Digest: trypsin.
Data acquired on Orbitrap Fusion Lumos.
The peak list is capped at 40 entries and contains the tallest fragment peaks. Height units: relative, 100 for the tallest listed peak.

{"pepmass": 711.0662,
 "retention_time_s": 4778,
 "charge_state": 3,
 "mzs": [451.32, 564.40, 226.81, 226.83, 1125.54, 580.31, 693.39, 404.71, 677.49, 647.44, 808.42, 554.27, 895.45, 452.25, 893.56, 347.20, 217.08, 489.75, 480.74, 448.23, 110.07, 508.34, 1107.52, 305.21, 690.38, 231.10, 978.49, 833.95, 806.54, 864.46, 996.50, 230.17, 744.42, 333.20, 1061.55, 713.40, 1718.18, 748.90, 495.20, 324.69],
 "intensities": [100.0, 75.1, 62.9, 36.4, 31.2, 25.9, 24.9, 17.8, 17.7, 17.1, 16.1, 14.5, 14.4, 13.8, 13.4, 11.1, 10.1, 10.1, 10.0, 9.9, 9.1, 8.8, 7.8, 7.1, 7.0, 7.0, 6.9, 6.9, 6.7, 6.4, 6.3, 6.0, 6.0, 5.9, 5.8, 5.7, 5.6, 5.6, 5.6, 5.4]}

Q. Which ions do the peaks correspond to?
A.
451.32 y1
564.40 y2
1125.54 b7
580.31 b2
693.39 b3
677.49 y3
808.42 b4
895.45 b5
452.25 b1
893.56 y5
217.08 internal-SE
305.21 tag ion
231.10 internal-TE
978.49 b6-H2O
996.50 b6
744.42 b4-CH4SO
1061.55 b7-CH4SO

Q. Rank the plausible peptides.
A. (+304.21)-M(+15.99)QLN(+0.98)STEISELIK(+304.21)
Conf.: firm
Competing matches: -

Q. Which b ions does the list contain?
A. b1, b2, b3, b4, b5, b6 and b7.

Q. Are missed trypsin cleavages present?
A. The peptide contains none.

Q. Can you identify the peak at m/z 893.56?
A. It is y5 at m/z 893.56: the last 5 residues (SELIK), charge 1+.

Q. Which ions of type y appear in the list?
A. y1, y2, y3 and y5.